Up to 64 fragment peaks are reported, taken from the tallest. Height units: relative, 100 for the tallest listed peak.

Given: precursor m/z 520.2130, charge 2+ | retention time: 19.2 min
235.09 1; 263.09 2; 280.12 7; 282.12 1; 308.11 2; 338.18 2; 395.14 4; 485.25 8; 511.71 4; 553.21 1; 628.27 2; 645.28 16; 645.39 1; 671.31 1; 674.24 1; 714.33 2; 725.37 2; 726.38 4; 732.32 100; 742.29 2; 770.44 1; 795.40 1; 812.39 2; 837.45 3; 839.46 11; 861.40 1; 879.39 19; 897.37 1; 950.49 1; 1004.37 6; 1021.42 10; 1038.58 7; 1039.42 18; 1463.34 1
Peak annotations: [(338.18, "y2"), (485.25, "y3"), (645.28, "y4"), (732.32, "y5"), (879.39, "y6"), (308.11, "b2"), (395.14, "b3"), (280.12, "a2"), (1039.42, "p")]
Best candidate: C[Carbamidomethyl]FSC[Carbamidomethyl]FYR (high, 99%)
Modified residues: carbamidomethylation on C1 and carbamidomethylation on C4
Calculated monoisotopic mass: 1038.4052 Da
Explained intensity: 71%
Bonds covered: 5 of 6
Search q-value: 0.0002
Protein: non-specific serine/threonine protein kinase (AM587_10005270, W2GJQ0)
Protein positions: 3-9
Species: Phytophthora nicotianae
Residues whose order the peaks leave open: Y6-R7

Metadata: Taxonomy: Phytophthora nicotianae. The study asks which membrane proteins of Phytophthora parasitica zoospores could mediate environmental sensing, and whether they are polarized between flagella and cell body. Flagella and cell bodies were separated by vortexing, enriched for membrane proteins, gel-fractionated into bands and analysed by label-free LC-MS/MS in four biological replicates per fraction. Experimental condition: material: zoospore flagella membrane fraction; time: zoospore stage; medium: V8 liquid medium, then 2% water agar for 7 days, zoospores released in water; extract: membrane-enriched (Mem-PER), SDS-PAGE gel band in-gel tryptic digest. Protease used: trypsin. Measurements were performed with timsTOF Pro as the instrument.